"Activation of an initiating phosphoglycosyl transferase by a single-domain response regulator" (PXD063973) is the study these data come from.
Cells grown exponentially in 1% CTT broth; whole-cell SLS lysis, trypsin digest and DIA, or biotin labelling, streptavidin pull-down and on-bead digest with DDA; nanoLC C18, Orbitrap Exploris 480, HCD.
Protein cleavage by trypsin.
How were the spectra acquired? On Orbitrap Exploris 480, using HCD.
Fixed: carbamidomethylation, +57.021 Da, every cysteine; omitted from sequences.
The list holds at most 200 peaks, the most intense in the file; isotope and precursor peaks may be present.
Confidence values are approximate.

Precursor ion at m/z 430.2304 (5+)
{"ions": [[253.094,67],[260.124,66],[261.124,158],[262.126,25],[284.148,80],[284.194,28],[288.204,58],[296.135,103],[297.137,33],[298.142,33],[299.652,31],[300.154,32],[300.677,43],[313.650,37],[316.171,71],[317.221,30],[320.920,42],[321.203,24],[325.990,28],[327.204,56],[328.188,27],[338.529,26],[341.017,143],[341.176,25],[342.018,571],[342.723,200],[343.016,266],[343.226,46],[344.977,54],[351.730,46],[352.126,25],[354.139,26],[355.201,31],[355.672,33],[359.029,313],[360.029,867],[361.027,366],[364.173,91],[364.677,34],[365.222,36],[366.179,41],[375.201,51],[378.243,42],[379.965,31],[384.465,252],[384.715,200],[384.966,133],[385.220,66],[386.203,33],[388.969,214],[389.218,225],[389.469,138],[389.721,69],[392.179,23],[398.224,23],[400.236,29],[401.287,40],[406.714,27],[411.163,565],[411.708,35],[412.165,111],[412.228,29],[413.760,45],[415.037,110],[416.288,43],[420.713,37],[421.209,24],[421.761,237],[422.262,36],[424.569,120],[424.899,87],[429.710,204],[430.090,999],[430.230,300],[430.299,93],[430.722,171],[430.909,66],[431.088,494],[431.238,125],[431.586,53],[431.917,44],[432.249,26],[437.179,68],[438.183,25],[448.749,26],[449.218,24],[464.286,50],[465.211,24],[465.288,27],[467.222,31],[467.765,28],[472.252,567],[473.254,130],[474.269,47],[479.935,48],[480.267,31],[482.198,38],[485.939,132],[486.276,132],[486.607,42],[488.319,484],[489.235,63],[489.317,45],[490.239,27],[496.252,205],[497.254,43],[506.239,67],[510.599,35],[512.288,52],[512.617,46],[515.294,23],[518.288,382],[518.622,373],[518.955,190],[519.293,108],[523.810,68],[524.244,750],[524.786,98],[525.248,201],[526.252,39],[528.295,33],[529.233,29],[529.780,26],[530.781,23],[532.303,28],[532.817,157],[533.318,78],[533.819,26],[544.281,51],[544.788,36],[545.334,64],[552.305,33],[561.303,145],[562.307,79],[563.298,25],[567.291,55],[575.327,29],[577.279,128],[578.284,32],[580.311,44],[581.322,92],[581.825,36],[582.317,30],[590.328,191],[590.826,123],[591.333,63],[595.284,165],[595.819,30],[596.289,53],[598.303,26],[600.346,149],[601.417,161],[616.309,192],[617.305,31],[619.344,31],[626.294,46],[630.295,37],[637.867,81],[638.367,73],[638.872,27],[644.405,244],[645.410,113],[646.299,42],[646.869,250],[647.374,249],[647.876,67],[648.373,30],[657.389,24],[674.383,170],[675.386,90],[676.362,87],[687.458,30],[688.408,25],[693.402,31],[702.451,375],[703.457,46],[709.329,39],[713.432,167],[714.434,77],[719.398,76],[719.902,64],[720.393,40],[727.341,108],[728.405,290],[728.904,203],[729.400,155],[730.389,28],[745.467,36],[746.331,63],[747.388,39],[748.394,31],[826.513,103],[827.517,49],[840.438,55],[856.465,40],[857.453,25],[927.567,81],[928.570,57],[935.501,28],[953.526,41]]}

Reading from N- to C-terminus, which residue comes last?
Arginine (R).

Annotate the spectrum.
- 375.201: y(3)
- 472.252: y(4)
- 600.346: y(5)
- 300.677: y(5)++
- 713.432: y(6)
- 826.513: y(7)
- 413.760: y(7)++
- 927.567: y(8)
- 464.286: y(8)++
- 532.817: y(9)++
- 590.328: y(10)++
- 646.869: y(11)++
- 728.405: y(12)++
- 485.939: y(12)+++
- 518.288: y(13)+++
- 296.135: b(3)
- 411.163: b(4)
- 524.244: b(5)
- 595.284: b(6)
- 298.142: b(6)++
- 523.810: y(9)-H2O++
- 581.322: y(10)-H2O++
- 637.867: y(11)-H2O++
- 719.398: y(12)-H2O++
- 506.239: b(5)-H2O
- 577.279: b(6)-H2O
- 496.252: a(5)
- 567.291: a(6)
- 430.230: p^5
- 300.154: int(ADL)
- 354.139: int(DHT)
- 366.179: int(IDH)
- 392.179: int(YID)
- 467.222: int(IDHT)
- 489.235: int(PYID)
- 626.294: int(PYIDH)
- 727.341: int(PYIDHT)
- 297.137: b(3) 13C
- 412.165: b(4) 13C
- 473.254: y(4) 13C
- 486.276: y(12)+++ 13C
- 486.607: y(12)+++ 13C2
- 490.239: int(PYID) 13C
- 497.254: a(5) 13C
- 518.622: y(13)+++ 13C
- 518.955: y(13)+++ 13C2
- 519.293: y(13)+++ 13C3
- 525.248: b(5) 13C
- 526.252: b(5) 13C2
- 533.318: y(9)++ 13C
- 533.819: y(9)++ 13C2
- 578.284: b(6)-H2O 13C
- 581.825: y(10)-H2O++ 13C
- 590.826: y(10)++ 13C
- 591.333: y(10)++ 13C2
- 596.289: b(6) 13C
- 638.367: y(11)-H2O++ 13C
- 638.872: y(11)-H2O++ 13C2
- 647.374: y(11)++ 13C
- 647.876: y(11)++ 13C2
- 648.373: y(11)++ 13C3
- 714.434: y(6) 13C
- 719.902: y(12)-H2O++ 13C
- 728.904: y(12)++ 13C
- 729.400: y(12)++ 13C2
- 827.517: y(7) 13C
- 928.570: y(8) 13C

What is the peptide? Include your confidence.
1. SHADLAPYIDHTLLKPEAR	confident, 99%
Likely co-fragmented peptide: SATISLLR (2+), giving b(3) 260.124, y(2) 288.204, y(3) 401.287, y(4) 488.319, y(6) 702.451